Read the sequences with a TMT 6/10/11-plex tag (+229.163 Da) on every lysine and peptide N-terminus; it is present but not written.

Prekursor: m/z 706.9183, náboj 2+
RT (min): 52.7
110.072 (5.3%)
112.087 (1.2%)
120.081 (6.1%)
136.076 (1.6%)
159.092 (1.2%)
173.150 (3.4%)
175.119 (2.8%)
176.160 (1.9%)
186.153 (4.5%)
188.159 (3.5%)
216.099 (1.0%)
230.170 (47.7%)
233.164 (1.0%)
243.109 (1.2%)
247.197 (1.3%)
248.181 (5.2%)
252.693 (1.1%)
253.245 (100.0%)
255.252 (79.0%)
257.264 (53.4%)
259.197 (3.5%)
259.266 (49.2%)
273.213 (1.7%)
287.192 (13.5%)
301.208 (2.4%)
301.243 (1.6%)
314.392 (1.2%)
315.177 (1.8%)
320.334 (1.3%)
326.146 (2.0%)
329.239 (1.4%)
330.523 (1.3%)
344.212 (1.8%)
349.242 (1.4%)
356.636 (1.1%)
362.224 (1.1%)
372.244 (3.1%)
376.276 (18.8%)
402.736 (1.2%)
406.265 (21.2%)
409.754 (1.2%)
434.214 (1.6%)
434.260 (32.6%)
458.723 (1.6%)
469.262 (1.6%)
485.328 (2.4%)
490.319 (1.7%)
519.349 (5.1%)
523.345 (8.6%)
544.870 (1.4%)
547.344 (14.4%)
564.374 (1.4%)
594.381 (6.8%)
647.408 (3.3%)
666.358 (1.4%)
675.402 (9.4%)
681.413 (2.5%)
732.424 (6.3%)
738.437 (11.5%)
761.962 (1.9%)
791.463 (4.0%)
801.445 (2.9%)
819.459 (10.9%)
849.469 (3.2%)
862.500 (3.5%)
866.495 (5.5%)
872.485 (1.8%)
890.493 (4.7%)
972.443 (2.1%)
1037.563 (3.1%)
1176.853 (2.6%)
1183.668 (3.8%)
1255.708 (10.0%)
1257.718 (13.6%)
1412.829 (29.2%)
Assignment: GFIQGSAFK 99%
Modifications: only the fixed ones | Molecular formula: C61[13C]8H107N13[15N]2O16 | Backbone bonds with an ion: 8 of 8 | From protein: Lipocalin/cytosolic fatty-acid binding domain-containing protein (KIW84_010542, A0A9D4YKB6) | Organism: Pisum sativum
Assignments: 230.17 = cleaved tag, 434.26 = b2, 1412.83 = parent, 406.27 = a2, 376.28 = y1, 547.34 = b3, 287.19 = b1, 738.44 = y5, 819.46 = b6, 675.40 = b4, 523.35 = y2, 594.38 = y3, 732.42 = b5, 120.08 = immonium F, 866.50 = y6, 519.35 = a3, 890.49 = b7, 791.46 = a6, 862.50 = a7, 259.20 = a1, 647.41 = a4, 849.47 = y6-NH3, 1037.56 = b8, 801.45 = b6-H2O, 681.41 = y4, 872.49 = b7-H2O, 216.10 = int GSA

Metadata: Organism(s): Lathyrus oleraceus subsp. oleraceus. Digestion of the proteins employed trypsin. Run on Q Exactive.